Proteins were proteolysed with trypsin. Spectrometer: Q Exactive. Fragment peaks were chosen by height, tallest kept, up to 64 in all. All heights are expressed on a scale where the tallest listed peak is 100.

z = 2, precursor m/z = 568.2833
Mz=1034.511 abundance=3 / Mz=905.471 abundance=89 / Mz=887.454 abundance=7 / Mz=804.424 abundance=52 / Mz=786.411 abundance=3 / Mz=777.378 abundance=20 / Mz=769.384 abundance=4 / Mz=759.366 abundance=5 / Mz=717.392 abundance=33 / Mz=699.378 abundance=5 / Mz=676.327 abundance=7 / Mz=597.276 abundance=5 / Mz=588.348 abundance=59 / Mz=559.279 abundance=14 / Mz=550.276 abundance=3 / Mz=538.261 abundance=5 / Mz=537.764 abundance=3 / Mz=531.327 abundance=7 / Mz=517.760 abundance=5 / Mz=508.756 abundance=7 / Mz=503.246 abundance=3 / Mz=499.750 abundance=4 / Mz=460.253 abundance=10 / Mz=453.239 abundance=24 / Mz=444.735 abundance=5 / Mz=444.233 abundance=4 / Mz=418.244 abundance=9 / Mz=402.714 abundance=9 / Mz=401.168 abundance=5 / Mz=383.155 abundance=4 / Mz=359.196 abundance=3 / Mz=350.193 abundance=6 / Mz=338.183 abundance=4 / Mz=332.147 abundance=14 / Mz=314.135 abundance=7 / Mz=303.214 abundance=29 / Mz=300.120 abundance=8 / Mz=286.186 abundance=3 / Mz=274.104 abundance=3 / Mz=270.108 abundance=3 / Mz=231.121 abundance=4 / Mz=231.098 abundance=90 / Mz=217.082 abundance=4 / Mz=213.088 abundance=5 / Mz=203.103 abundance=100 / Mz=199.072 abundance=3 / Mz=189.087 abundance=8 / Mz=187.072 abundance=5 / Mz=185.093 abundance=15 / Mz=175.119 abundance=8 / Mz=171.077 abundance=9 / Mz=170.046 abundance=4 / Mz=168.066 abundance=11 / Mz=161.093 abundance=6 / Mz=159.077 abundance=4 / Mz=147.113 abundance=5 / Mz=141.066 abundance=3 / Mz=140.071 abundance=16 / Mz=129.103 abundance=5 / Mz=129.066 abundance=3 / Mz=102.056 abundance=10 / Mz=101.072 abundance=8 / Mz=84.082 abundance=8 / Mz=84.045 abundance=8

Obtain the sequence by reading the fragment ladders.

Precursor neutral mass is 1134.552 Da (m/z 568.2833, charge state 2+).

y series (read from the C-terminus; start 19.018, water plus a proton):
y1 147.113: +128.095 = K
y2 303.214: +156.101 = R
y3 418.244: +115.030 = D
y4 531.327: +113.083 = L/I
y5 588.348: +57.021 = G
y6 717.392: +129.044 = E
y7 804.424: +87.032 = S
y8 905.471: +101.047 = T
y9 1034.511: +129.040 = E
Remaining mass between the last y ion and MH+: 101.05 = T

b ions read from the N-terminal end; the starting point is a proton (1.007):
b2 231.098: +230.091 = a gap that could be E + T, or M + V
b3 332.147: +101.049 = T

The matched peptide reads TETSEGIDRK and has a calculated mass of 1134.552 Da. Note that the steps do not separate L from I.

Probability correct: 0.99
Explained peaks: a2 at 203.103 | b2 at 231.098 | y8 at 905.471 | y5 at 588.348 | y7 at 804.424 | y6 at 717.392 | y2 at 303.214 | y8(2+) at 453.239 | b3 at 332.147 | precursor-H2O(2+) at 559.279 | immonium E at 102.056 | internal-TS-H2O at 171.077 | y7(2+) at 402.714 | y3 at 418.244 | immonium K-NH3 at 84.082 | immonium E-H2O at 84.045 | internal-TS at 189.087 | y9-H2O(2+) at 508.756 | b3-H2O at 314.135 | y8-H2O at 887.454 | y4 at 531.327 | y6-H2O(2+) at 350.193 | internal-TS-CO at 161.093 | b4-H2O at 401.168 | y1-H2O at 129.103 | y9(2+) at 517.760 | b2-H2O at 213.088 | internal-EG at 187.072 | y6-H2O at 699.378 | y1 at 147.113 | y8-H2O(2+)+i at 444.735 | internal-EG-CO at 159.077 | y8-H2O(2+) at 444.233 | internal-SE at 217.082 | y6(2+) at 359.196 | y9 at 1034.511 | y7-H2O at 786.411 | internal-SE-H2O at 199.072 | internal-SEG at 274.104 | y2-NH3 at 286.186